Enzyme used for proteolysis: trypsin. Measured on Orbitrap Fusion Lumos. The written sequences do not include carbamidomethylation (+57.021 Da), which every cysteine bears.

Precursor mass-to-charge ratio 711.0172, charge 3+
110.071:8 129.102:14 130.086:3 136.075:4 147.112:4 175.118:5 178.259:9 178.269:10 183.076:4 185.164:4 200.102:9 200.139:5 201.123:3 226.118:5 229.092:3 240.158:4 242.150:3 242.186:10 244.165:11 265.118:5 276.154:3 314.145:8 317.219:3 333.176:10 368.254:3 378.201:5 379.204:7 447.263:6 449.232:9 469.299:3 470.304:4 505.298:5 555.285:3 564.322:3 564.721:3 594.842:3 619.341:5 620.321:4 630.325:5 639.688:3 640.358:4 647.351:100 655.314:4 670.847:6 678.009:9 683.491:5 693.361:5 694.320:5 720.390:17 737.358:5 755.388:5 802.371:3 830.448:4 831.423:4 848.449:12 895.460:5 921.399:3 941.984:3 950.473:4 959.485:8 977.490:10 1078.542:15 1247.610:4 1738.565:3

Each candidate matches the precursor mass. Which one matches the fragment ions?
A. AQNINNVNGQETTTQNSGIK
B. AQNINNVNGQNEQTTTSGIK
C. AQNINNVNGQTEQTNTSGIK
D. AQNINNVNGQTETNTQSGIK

Candidate C. Matched b and y fragment ions: 7 for A, 7 for B, 11 for C and 8 for D.

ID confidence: 99%
Identified fragments:
  129.102 y1-H2O
  130.086 y1-NH3
  147.112 y1
  183.076 b2-NH3
  200.102 b2
  242.186 y2-H2O
  314.145 b3
  317.219 y3
  505.298 y5
  619.341 y6
  655.314 b6
  720.390 y7
  737.358 b7-NH3
  831.423 y8-NH3
  848.449 y8
  959.485 y9-H2O
  977.490 y9
  1078.542 y10